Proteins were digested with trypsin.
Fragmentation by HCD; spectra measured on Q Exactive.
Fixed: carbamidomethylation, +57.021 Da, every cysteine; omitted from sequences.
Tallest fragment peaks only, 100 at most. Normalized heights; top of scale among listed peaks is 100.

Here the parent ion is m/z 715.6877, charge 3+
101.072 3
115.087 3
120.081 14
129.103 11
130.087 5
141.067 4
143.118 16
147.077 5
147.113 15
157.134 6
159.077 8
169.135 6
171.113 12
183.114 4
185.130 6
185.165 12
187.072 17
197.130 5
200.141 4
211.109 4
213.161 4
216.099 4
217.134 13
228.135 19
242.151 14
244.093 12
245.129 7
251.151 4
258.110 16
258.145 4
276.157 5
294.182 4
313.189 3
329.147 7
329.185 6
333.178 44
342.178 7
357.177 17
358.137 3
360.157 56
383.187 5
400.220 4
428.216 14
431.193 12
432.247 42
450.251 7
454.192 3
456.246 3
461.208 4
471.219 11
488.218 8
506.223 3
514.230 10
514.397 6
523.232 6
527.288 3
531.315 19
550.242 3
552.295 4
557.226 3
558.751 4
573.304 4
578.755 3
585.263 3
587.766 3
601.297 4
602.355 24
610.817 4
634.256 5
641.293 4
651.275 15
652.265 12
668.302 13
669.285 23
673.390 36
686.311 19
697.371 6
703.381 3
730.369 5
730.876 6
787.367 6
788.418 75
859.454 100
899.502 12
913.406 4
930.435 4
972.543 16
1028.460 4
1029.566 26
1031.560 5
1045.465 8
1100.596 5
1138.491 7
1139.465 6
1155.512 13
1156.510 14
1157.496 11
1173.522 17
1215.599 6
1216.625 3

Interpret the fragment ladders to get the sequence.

From precursor m/z 715.6877 and charge 3+, the neutral mass comes to 2144.041 Da.

y ladder (C-terminus first), start = water + proton (19.018):
y1 147.113: +128.095 = K
y2 276.157: +129.044 = E
y3 333.178: +57.021 = G
y4 432.247: +99.069 = V
y5 531.315: +99.068 = V
y6 602.355: +71.040 = A
y7 673.390: +71.035 = A
y8 788.418: +115.028 = D
y9 859.454: +71.036 = A
y10 972.543: +113.089 = L/I
y11 1029.566: +57.023 = G
y12 1100.596: +71.030 = A
Taking the last y ion from MH+ leaves 1044.45 = a gap that this step does not resolve

Stepping through the b ions from the N-terminus, beginning from a proton (1.007):
b2 228.135: +227.128 = maybe A + R, or L/I + N, or Q + V; order not shown
b3 342.178: +114.043 = N
b4 471.219: +129.041 = E
b ion 585.263: +114.044 = perhaps N, or G + G
b ion 686.311: +101.048 = T
b ion 930.435: +244.124 = maybe F + P, or L/I + M; order not shown
b ion 1045.465: +115.030 = D
b ion 1173.522: +128.057 = maybe Q, or A + G; order not shown

Sequence with mass gaps: <gap 227.128>NE<gap 114.044>T<gap 244.124>DAGLADAAVVGEK. Each L may be isoleucine.

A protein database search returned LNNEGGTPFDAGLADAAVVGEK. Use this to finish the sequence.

227.128 Da is LN, whose residues add up to 227.127.
114.044 Da is GG, whose residues add up to 114.043.
244.124 Da is PF, whose residues add up to 244.121.
The whole peptide comes to 2144.039 Da, against 2144.041 measured.

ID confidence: 99%
Ions assigned:
| m/z | ion |
|---|---|
| 147.11 | y1 |
| 276.16 | y2 |
| 333.18 | y3 |
| 432.25 | y4 |
| 531.32 | y5 |
| 602.36 | y6 |
| 673.39 | y7 |
| 788.42 | y8 |
| 859.45 | y9 |
| 972.54 | y10 |
| 1029.57 | y11 |
| 1100.60 | y12 |
| 730.37 | y15++ |
| 228.14 | b2 |
| 342.18 | b3 |
| 471.22 | b4 |
| 585.26 | b6 |
| 686.31 | b7 |
| 930.44 | b9 |
| 1045.47 | b10 |
| 1173.52 | b12 |
| 129.10 | y1-H2O |
| 130.09 | y1-NH3 |
| 258.15 | y2-H2O |
| 211.11 | b2-NH3 |
| 454.19 | b4-NH3 |
| 668.30 | b7-H2O |
| 669.29 | b7-NH3 |
| 913.41 | b9-NH3 |
| 1155.51 | b12-H2O |
| 1156.51 | b12-NH3 |
| 200.14 | a2 |
| 141.07 | int GT-H2O |
| 143.12 | int GL-CO |
| 157.13 | int LA-CO |
| 159.08 | int GT |
| 171.11 | int GL |
| 185.13 | int LA |
| 187.07 | int EG |
| 216.10 | int GGT |
| 217.13 | int PF-CO |
| 242.15 | int AGL |
| 244.09 | int NE |
| 245.13 | int PF |
| 258.11 | int ADA |
| 313.19 | int AGLA |
| 329.15 | int ADAA |
| 357.18 | int DAGL |
| 358.14 | int NNE |
| 360.16 | int PFD |
| 431.19 | int PFDA |
| 461.21 | int TPFD |
| 488.22 | int PFDAG |
| 601.30 | int PFDAGL |
| 120.08 | immonium F |
| 730.88 | y15++ isotope |